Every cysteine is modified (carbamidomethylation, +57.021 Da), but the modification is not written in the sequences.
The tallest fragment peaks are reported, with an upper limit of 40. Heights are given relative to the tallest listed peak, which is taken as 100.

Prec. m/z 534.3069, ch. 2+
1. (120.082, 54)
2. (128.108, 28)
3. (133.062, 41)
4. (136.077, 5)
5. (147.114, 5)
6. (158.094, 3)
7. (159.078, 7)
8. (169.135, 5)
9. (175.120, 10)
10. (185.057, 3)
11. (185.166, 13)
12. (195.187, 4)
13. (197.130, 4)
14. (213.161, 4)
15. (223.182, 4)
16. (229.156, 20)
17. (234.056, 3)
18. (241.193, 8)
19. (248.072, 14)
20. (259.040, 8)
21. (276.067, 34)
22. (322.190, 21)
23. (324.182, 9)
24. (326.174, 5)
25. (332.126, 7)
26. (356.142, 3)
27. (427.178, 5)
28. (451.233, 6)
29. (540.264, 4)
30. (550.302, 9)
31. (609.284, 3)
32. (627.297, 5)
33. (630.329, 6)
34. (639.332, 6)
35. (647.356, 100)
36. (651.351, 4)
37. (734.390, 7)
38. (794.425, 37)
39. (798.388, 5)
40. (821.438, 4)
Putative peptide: no peptide assigned
Neutral mass: 1066.599 Da

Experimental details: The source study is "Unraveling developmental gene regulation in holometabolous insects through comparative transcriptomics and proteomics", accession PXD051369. Species sampled: Bombyx mori. Experimental condition: material: whole animal; time: egg, freshly laid (white); stage: egg. The sample was digested using trypsin. Acquired on Orbitrap Exploris 480 with HCD.